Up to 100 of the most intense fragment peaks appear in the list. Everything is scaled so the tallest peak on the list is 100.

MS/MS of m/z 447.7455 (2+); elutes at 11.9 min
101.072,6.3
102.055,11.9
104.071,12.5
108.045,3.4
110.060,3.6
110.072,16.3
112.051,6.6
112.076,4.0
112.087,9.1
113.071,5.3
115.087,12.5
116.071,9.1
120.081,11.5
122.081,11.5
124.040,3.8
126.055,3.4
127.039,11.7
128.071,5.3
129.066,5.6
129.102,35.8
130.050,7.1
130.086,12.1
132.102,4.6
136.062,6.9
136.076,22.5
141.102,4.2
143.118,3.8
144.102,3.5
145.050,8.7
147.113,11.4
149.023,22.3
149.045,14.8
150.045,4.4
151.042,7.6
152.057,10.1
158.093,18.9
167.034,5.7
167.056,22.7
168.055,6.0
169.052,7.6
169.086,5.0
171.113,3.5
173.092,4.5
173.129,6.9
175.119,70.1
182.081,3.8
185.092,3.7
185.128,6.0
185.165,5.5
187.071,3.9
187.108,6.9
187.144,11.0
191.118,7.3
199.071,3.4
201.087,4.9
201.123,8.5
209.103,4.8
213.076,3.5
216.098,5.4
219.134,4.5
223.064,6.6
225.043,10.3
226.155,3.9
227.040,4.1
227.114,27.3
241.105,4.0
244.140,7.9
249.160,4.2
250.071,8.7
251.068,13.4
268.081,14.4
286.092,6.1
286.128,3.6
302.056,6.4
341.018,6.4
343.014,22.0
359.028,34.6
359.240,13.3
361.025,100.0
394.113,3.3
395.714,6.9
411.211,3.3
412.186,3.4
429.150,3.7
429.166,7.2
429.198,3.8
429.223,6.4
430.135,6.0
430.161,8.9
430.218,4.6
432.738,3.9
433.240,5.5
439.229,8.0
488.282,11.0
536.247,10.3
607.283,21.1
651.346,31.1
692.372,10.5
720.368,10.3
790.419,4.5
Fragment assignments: y1 +R 175.119, y3 +AI 359.240, y4 +E 488.282, y5 +Y 651.346, b2 +SR 244.140, b4 +YE 536.247, b5 +A 607.283, b6 +I 720.368, y1-NH3 158.093, y6-NH3 790.419, y6-NH3^2 395.714, b2-NH3 227.114, a6 692.372, precursor-NH3^2 439.229, E immonium 102.055, R-NH3 immonium 112.087, Y immonium 136.076
ID: SRYEAIR 0.95
Mods: none | Theoretical neutral mass: 893.4719 Da | Precursor mass error: +5.1 ppm | Intensity explained: 28% | Backbone bonds with an ion: 5 of 6 | Precursor neutral mass: 893.476 Da | Specificity: one end was not made by the enzyme | Stretches of unproven order: S1-R2

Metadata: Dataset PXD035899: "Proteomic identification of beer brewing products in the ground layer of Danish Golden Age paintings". Conditions of this sample: material: painting ground layer (canvas). The digestion used trypsin. Measured on Q Exactive HF (HCD).